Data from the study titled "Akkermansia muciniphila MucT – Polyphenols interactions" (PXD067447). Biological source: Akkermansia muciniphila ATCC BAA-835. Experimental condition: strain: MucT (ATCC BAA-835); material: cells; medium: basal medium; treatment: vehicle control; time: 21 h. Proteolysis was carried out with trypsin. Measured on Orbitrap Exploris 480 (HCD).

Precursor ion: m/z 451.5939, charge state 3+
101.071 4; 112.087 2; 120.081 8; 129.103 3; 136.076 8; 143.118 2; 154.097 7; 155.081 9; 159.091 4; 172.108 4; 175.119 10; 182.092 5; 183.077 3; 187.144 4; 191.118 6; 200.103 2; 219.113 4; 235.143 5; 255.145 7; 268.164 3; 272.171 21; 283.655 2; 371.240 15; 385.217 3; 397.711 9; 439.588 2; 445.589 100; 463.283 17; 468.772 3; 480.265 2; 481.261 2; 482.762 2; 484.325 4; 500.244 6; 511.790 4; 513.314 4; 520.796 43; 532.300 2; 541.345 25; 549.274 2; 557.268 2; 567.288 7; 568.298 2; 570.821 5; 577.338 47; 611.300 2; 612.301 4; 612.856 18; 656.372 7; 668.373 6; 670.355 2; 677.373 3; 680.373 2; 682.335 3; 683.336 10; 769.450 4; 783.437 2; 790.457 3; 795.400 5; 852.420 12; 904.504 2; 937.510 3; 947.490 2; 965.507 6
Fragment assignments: 101.071 a1, 112.087 imm R-NH3, 172.108 a2, 175.119 y1, 182.092 b2-H2O, 183.077 b2-NH3, 200.103 b2, 255.145 y2-NH3, 272.171 y2, 283.655 b5-H2O^2, 371.240 y3, 385.217 internal-IDR, 397.711 b7-H2O^2, 445.589 parent-H2O^3, 463.283 y8^2, 482.762 b9-H2O^2, 484.325 y4, 500.244 internal-DRLD, 511.790 y9-H2O^2, 520.796 y9^2, 532.300 b10-H2O^2, 541.345 y5, 567.288 b5-NH3, 577.338 y10^2, 612.856 y11^2, 656.372 y6, 680.373 b6-NH3, 769.450 y7, 795.400 b7-NH3, 852.420 b8-NH3, 965.507 b9-NH3
Suggested sequence: QAIDRLDGLVPR - 0.99
PTMs: none
Elemental formula: C58H101N19O18
Calculated monoisotopic mass: 1351.7572 Da
Precursor mass error: +2.0 ppm
Backbone bonds with an ion: 11 of 11
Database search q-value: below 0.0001
From protein: mannose-1-phosphate guanylyltransferase (Amuc_1192, B2URD2)
Residues: 40-51
Measured neutral mass: 1351.760 Da
Stretches of unproven order: none